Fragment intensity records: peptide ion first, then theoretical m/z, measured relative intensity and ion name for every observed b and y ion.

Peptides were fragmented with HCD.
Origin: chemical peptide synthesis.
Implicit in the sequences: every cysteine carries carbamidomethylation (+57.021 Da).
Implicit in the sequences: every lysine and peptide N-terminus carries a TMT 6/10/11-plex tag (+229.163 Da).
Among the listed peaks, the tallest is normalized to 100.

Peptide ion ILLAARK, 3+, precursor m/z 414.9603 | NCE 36
266.692 3 y2²⁺
302.211 6 y3²⁺
337.729 4 y4²⁺
343.254 74 b1
376.276 83 y1
394.271 5 y5²⁺
434.303 11 b6²⁺
450.813 32 y6²⁺
456.338 100 b2
569.422 75 b3
640.460 42 b4
674.451 8 y4
711.497 17 b5
787.535 5 y5
900.619 6 y6

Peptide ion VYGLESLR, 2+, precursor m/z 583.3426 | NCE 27
175.119 100 y1
288.203 7 y2
329.239 74 b1
375.235 83 y3
492.302 14 b2
504.278 3 y4
549.323 8 b3
662.407 12 b4
674.383 9 y6
791.450 34 b5
837.446 29 y7
878.482 20 b6
991.566 12 b7

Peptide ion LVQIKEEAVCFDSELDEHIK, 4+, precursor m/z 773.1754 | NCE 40
313.713 18 y3²⁺
343.254 29 b1
376.276 100 y1
378.234 6 y4²⁺
435.748 5 y5²⁺
442.323 13 b2
489.360 74 y2
492.290 4 y6²⁺
520.865 14 b5²⁺
570.381 14 b3
585.387 14 b6²⁺
600.327 3 y8²⁺
626.419 26 y3
649.908 35 b7²⁺
683.465 10 b4
685.426 44 b8²⁺
734.961 37 b9²⁺
755.461 11 y4
814.976 19 b10²⁺
870.488 16 y5
888.510 5 b11²⁺
946.024 29 b12²⁺
983.572 5 y6
1054.061 12 b14²⁺
1110.603 2 b15²⁺
1112.615 3 y7
1168.116 8 b16²⁺
1199.647 3 y8
1232.638 3 b17²⁺
1298.808 2 b7
1369.846 3 b8
1468.914 2 b9

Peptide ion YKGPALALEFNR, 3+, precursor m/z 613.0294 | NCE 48
175.119 61 y1
289.162 10 y2
375.749 12 b2²⁺
393.234 26 b1
404.260 28 b3²⁺
436.230 36 y3
452.786 11 b4²⁺
488.305 100 b5²⁺
544.847 77 b6²⁺
565.273 10 y4
580.366 48 b7²⁺
636.908 5 b8²⁺
678.357 10 y5
749.394 15 y6
862.478 6 y7
975.603 4 b5
1030.568 8 y9
1087.589 10 y10

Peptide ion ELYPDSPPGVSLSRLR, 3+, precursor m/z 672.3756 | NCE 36
175.119 28 y1
288.203 6 y2
359.213 41 b1
366.230 3 y6²⁺
415.764 1 y7²⁺
444.304 10 y3
472.297 61 b2
492.801 17 y9²⁺
531.336 4 y4
541.327 35 y10²⁺
584.844 80 y11²⁺
635.360 100 b3
644.420 4 y5
690.883 9 y13²⁺
731.452 14 y6
772.415 1 y14²⁺
830.521 7 y7
847.440 83 b5
864.462 1 b14²⁺
887.542 9 y8
921.004 3 b15²⁺
934.472 41 b6
984.595 35 y9
1081.648 4 y10
1168.680 3 y11
1380.759 3 y13